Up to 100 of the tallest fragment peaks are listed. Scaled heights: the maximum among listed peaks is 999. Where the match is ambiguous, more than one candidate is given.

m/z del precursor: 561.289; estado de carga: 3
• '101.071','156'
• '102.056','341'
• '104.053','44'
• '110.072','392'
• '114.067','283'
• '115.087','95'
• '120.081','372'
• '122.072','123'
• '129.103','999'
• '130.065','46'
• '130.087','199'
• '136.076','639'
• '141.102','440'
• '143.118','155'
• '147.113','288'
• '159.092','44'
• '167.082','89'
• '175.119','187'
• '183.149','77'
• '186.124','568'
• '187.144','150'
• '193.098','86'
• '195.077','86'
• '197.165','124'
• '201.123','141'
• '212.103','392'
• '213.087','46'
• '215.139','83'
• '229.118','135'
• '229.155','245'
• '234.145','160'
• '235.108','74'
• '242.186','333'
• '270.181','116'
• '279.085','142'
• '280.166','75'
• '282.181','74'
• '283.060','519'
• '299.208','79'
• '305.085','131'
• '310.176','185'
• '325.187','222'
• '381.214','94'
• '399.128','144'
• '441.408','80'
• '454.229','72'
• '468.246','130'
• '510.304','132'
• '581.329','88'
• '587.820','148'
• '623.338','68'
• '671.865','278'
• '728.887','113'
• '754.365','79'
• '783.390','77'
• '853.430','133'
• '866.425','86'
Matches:
1) [+57.0215]-KIPNIEM[+15.9949]SDLSFSK (0.80)
2) K[+57.0215]IPNIEM[+15.9949]SDLSFSK (0.05)
From protein: Beta-2-microglobulin (B2m, P07151); Residues: 65-78; Measured neutral mass: 1680.845 Da
Annotated peaks, taking the likeliest candidate:
mz,ion
102.056,imm. E
104.053,imm. M
120.081,imm. F
129.103,y1-18
130.087,y1-17
141.102,b2-18^2+
147.113,y1
186.124,b1
234.145,y2
282.181,b2-17
299.208,b2
325.187,int. IPN
381.214,y3
454.229,int. PNIE
468.246,y4
510.304,b4
581.329,y5
783.390,y7
866.425,y8-64

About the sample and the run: The sample was obtained from Rattus norvegicus. Recorded for this sample: method: nanoLC-MS/MS, data-dependent acquisition, label-free. Digested with trypsin.